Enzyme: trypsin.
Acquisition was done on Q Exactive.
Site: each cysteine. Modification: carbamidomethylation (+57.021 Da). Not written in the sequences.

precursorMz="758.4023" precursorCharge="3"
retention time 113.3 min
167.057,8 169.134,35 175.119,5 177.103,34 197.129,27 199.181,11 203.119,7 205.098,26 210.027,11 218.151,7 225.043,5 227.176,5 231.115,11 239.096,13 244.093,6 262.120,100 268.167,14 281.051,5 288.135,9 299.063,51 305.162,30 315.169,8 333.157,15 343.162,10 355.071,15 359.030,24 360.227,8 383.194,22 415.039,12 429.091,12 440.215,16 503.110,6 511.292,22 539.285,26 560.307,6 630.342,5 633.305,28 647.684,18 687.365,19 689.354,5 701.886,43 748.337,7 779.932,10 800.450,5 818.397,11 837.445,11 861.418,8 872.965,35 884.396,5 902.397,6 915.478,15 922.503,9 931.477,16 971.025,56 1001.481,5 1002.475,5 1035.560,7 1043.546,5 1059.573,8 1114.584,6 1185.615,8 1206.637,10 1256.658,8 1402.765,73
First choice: GFGAPVADGVPVFKIEEAEAAAK, 0.99
PTMs: none
Elemental formula: C104H161N25O32
Calculated mass: 2272.1739 Da
Error: +4.9 ppm
Intensity explained: 62%
Assigned peaks:
169.134	internal-PV-CO
177.103	a2+
197.129	internal-PV
205.098	b2+
218.151	y2+
244.093	internal-ADG
262.120	b3+
268.167	internal-APV
305.162	a4+
333.157	b4+
343.162	internal-VADG
360.227	y4+
383.194	internal-PVAD
440.215	internal-PVADG
539.285	internal-PVADGV
560.307	y6+
689.354	y7+
701.886	y13++
779.932	y15++
818.397	y8+
837.445	y16++
872.965	y17++
922.503	y18++
931.477	y9+
971.025	y19++
1059.573	y10+
1206.637	y11+
1402.765	y13+